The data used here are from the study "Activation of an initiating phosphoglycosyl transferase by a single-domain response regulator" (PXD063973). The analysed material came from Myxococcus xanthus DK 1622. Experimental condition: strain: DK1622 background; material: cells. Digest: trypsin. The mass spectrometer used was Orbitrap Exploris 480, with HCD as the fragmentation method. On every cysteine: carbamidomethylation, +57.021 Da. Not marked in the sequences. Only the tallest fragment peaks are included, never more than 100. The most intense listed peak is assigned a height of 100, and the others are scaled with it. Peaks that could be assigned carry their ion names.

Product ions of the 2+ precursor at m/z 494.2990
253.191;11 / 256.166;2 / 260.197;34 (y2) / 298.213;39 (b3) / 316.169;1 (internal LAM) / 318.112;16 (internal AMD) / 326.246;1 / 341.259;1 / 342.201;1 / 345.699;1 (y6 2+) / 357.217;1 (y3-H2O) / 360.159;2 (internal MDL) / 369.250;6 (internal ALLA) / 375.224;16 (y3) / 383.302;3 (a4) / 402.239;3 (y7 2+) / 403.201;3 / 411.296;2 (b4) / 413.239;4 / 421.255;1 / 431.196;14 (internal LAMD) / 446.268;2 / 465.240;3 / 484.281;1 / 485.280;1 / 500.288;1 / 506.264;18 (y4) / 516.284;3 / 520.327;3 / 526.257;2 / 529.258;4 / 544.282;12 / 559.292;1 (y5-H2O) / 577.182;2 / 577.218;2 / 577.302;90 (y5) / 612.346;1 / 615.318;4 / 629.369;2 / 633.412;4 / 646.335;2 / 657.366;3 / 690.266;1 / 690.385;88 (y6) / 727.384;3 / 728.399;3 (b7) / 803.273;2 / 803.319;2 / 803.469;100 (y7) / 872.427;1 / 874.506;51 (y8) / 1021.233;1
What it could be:
1. LALLAMDLK [99%]
Mods: none | Monoisotopic mass: 986.5834 Da | Mass error: +0.0 ppm | Explained intensity: 85% | Bonds covered: 7 of 8 | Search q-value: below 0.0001 | Taxon: Myxococcus xanthus | Order not shown by the fragments: L8-K9